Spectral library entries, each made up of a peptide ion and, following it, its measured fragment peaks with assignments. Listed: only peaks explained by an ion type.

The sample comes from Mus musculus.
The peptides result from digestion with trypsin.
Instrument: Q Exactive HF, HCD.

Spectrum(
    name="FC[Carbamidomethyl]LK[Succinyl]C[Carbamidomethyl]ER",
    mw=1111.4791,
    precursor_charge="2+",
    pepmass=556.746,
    MZ=np.array([102.06,112.09,120.08,133.04,157.11,158.09,175.12,280.11,304.16,308.11,316.15,342.20,447.17,464.19,483.21,502.23,674.29,692.30,805.39,965.42]),
    h=np.array([3.3,2.9,100.0,7.9,2.1,3.4,26.7,8.2,5.4,24.0,1.9,3.6,3.3,27.8,5.6,3.1,1.7,23.5,36.9,13.2]),
    ion=["imm. E","imm. R-NH3","imm. F","imm. C(cam)","y1-H2O","y1-NH3","y1","a2","y2","b2","b4-H2O²⁺","int LK[Succinyl]","y3-NH3","y3","y6²⁺","int C[Carbamidomethyl]LK[Succinyl]","y4-H2O","y4","y5","y6"]
)
Certainty: 99%

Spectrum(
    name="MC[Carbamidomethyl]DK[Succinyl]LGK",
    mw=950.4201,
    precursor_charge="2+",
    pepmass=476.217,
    MZ=np.array([104.05,129.10,130.09,133.04,147.11,186.12,204.13,264.08,292.08,317.22,545.33,820.38]),
    h=np.array([100.0,73.8,28.0,8.8,49.4,10.3,38.2,4.8,11.9,22.4,13.9,37.3]),
    ion=["imm. M","y1-H2O","y1-NH3","imm. C(cam)","y1","y2-H2O","y2","a2","b2","y3","y4","y6"]
)
Certainty: 99%

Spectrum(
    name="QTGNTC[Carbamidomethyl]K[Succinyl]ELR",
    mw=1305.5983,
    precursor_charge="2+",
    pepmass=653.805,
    MZ=np.array([101.07,112.09,158.09,172.07,175.12,202.12,212.10,213.09,216.10,230.11,271.17,273.12,288.20,383.16,384.15,399.23,417.24,484.21,485.20,502.23,518.19,530.74,644.80,805.38,888.43,906.44,1003.44,1020.48,1060.47,1077.50,1160.52,1178.53]),
    h=np.array([24.0,6.3,11.2,17.4,100.0,16.9,40.2,19.5,4.8,29.6,6.2,5.7,78.7,5.9,10.3,9.8,45.4,8.5,19.7,10.7,6.8,5.7,63.7,42.6,6.1,29.0,6.6,10.6,6.9,39.0,4.4,9.9]),
    ion=["a1","imm. R-NH3","y1-NH3","int GN","y1","a2","b2-H2O","b2-NH3","int NT","b2","y2-NH3","int TGN","y2","b4-H2O","b4-NH3","y3-H2O","y3","b5-H2O","b5-NH3","b5","int C[Carbamidomethyl]K[Succinyl]E","y8-NH3²⁺","precursor-H2O²⁺","y5","y6-H2O","y6","y7-NH3","y7","y8-NH3","y8","y9-H2O","y9"]
)
Certainty: 99%